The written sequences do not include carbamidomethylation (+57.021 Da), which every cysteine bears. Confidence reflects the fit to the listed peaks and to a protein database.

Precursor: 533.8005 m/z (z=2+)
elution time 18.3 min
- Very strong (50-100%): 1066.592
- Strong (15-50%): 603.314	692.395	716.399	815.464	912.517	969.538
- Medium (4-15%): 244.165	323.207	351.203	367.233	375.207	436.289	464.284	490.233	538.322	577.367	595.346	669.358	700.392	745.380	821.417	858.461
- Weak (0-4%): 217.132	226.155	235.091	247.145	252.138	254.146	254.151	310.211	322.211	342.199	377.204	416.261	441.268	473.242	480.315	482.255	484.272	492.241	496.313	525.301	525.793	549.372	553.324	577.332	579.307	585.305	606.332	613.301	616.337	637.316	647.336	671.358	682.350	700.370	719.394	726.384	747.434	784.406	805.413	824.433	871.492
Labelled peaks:
m/z 244.165: y2
m/z 375.207: y3
m/z 490.233: y4
m/z 603.314: y5
m/z 716.399: y6
m/z 815.464: y7
m/z 912.517: y8
m/z 969.538: y9
m/z 351.203: b4
m/z 464.284: b5
m/z 577.367: b6
m/z 692.395: b7
m/z 226.155: y2-18
m/z 585.305: y5-18
m/z 805.413: b8-18
m/z 323.207: a4
m/z 436.289: a5
m/z 549.372: a6
m/z 1066.592: parent
m/z 254.151: int. GPV
m/z 310.211: int. PVL
m/z 342.199: int. LID
m/z 367.233: int. GPVL
m/z 441.268: int. VLID
m/z 473.242: int. LIDM
m/z 538.322: int. PVLID
m/z 669.358: int. PVLIDM
Best hit: PGPVLIDMPK, confident
Modifications: none; Formula: C49H83N11O13S; Calculated mass: 1065.5893 Da; Error: -2.6 ppm; Cleavages seen: 8 of 9; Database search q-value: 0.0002; Source protein: Acetolactate synthase (Amuc_1650, B2UM25); Precursor neutral mass: 1065.586 Da

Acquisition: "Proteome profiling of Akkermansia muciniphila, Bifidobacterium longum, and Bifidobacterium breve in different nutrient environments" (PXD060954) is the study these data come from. The sample was taken from Akkermansia muciniphila ATCC BAA-835. The sample: strain: ATCC BAA-835; treatment: monoculture; medium: BHI base medium; material: cell pellet; time: 24 h. Digestion protease: trypsin. These spectra were measured on timsTOF Pro.